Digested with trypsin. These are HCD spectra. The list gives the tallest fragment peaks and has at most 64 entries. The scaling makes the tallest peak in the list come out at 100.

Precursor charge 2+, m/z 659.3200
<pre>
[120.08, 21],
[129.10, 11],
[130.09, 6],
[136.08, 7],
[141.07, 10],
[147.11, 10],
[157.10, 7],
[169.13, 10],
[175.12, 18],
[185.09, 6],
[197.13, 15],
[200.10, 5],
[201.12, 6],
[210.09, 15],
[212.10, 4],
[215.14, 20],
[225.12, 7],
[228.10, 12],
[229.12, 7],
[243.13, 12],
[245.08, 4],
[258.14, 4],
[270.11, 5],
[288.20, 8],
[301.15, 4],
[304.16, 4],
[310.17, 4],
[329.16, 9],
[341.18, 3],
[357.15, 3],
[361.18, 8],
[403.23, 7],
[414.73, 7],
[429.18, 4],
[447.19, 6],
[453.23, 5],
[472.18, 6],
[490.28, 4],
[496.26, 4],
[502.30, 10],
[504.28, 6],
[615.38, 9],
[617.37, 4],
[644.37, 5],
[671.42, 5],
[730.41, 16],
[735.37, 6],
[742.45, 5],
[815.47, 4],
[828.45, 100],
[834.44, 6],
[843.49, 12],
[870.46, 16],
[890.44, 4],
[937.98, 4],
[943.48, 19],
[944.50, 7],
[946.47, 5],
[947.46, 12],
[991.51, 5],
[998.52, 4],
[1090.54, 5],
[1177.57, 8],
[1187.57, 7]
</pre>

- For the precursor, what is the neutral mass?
  Neutral mass = 2 × (m/z − 1.00728) = 1316.625 Da.

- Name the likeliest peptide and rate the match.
  [+43.0058]-PSFDPNLSELR (99%)

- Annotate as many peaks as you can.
  120.08	immonium F
141.07	b1
175.12	y1
200.10	a2
201.12	int. LS
210.09	b2-H2O
212.10	int. PN
215.14	int. EL-CO
225.12	int. EL-H2O
228.10	b2
243.13	int. EL
288.20	y2
357.15	b3-H2O
414.73	y7++
447.19	int. SFDP
472.18	b4-H2O
504.28	y4
617.37	y5
828.45	y7
943.48	y8
1090.54	y9
1177.57	y10

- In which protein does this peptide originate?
  DNA mismatch repair protein Msh2 (MSH2, P43246), residues 472 to 482.

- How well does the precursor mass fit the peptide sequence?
  That is an error of -8.1 ppm, since the calculated m/z is 659.3253.